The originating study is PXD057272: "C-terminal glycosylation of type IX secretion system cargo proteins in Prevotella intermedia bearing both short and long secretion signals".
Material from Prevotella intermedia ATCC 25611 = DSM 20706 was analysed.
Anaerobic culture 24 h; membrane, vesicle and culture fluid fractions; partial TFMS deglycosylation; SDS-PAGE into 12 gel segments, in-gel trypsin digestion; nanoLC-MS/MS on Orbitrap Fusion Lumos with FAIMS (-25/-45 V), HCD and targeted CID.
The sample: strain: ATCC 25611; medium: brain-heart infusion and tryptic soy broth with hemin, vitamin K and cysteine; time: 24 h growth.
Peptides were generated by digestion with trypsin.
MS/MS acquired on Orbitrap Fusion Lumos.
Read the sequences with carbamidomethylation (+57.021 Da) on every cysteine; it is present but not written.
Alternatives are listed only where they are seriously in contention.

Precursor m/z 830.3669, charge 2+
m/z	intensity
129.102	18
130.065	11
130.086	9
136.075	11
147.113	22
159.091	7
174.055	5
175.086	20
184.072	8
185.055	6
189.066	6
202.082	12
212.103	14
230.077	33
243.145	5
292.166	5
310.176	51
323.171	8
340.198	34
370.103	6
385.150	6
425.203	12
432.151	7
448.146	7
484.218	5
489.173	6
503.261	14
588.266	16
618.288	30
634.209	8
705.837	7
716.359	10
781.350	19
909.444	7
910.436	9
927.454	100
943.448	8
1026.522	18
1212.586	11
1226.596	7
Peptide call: NDW(diox)GEVPNKYDYK, 0.90
Mods: dioxidation on W3; Calculated mass: 1658.7213 Da; Matched intensity: 80%; Bonds covered: 9 of 12
Assigned peaks:
129.102	18	y1-H2O
130.065	11	?
130.086	9	y1-NH3
136.075	11	immonium Y
147.113	22	y1
159.091	7	immonium W
174.055	5	?
175.086	20	?
184.072	8	?
185.055	6	?
189.066	6	?
202.082	12	a2
212.103	14	internal PN
230.077	33	b2
243.145	5	internal NK
292.166	5	y2-H2O
310.176	51	y2
323.171	8	?
340.198	34	internal PNK
370.103	6	?
385.150	6	?
425.203	12	y3
432.151	7	?
448.146	7	b3
484.218	5	?
489.173	6	?
503.261	14	internal PNKY
588.266	16	y4
618.288	30	internal PNKYD
634.209	8	b5
705.837	7	?
716.359	10	y5
781.350	19	internal PNKYDY
909.444	7	y7-H2O
910.436	9	y7-NH3
927.454	100	y7
943.448	8	?
1026.522	18	y8
1212.586	11	y10
1226.596	7	?